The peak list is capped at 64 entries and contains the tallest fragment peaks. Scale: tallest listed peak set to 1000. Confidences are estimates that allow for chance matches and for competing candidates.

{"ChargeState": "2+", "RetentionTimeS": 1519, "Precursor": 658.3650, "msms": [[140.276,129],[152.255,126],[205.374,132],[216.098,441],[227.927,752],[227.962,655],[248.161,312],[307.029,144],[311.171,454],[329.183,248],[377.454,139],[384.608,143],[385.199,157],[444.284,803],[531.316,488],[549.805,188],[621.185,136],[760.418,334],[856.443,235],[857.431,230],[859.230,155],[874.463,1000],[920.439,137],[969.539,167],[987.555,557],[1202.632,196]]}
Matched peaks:
| m/z | ion |
|---|---|
| 248.161 | y2 +TK |
| 444.284 | y4 +PV |
| 531.316 | y5 +S |
| 760.418 | y7 +TQ |
| 874.463 | y8 +N |
| 987.555 | y9 +L |
| 1202.632 | y11 +SQ |
| 329.183 | b3 +ISQ |
| 856.443 | y8-H2O |
| 857.431 | y8-NH3 |
| 969.539 | y9-H2O |
| 311.171 | b3-H2O |
| 216.098 | SQ internal |
Peptide call: ISQLNTQSPVTK
Conf.: 0.99
Competing matches: n/a
Elemental formula: C56H98N16O20
Monoisotopic mass: 1314.7143 Da
Mass error: +0.8 ppm
Share of listed intensity explained: 65%
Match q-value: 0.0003
Order taken from the database: S2-Q3, T6-Q7, P9-V10, T11-K12

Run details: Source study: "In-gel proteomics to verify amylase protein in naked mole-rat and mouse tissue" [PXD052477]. Organisms in this study: Mus musculus and Heterocephalus glaber. Recorded for this sample: extract: in-gel tryptic digest. Enzyme used for proteolysis: trypsin. Precursors were fragmented using HCD; instrument: Orbitrap Exploris 480.